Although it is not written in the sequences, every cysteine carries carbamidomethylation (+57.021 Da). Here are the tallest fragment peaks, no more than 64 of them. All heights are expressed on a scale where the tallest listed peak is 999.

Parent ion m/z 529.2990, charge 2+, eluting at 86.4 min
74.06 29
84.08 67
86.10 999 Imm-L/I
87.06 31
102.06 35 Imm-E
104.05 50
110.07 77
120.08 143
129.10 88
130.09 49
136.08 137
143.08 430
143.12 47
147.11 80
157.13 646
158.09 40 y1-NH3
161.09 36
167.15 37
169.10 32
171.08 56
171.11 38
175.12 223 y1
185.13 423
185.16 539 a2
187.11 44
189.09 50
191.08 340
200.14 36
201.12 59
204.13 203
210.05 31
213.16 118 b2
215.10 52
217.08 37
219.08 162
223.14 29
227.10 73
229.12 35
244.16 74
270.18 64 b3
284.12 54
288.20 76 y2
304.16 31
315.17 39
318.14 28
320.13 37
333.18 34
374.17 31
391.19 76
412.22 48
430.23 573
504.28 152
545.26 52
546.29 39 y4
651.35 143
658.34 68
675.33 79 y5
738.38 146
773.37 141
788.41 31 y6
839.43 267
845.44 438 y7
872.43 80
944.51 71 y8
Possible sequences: {"IVGLEEEIR": "99%"}
Intensity explained: 32%; Backbone bonds with an ion: 7 of 8; Taxon: Caenorhabditis elegans; Residues the ladder does not order: none
Probably co-isolated: SMTSFLSER, 2+, precursor 529.25. Ions: b2 219.08, y2 304.16, b3 320.13, y3 391.19, y4 504.28, y5 651.35, y6 738.38, y7 839.43

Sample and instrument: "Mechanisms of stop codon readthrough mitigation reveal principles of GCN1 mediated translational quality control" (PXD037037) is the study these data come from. Species in the dataset: Caenorhabditis elegans and Homo sapiens. The proteins were cleaved with trypsin. Run on Q Exactive HF, fragmented with HCD.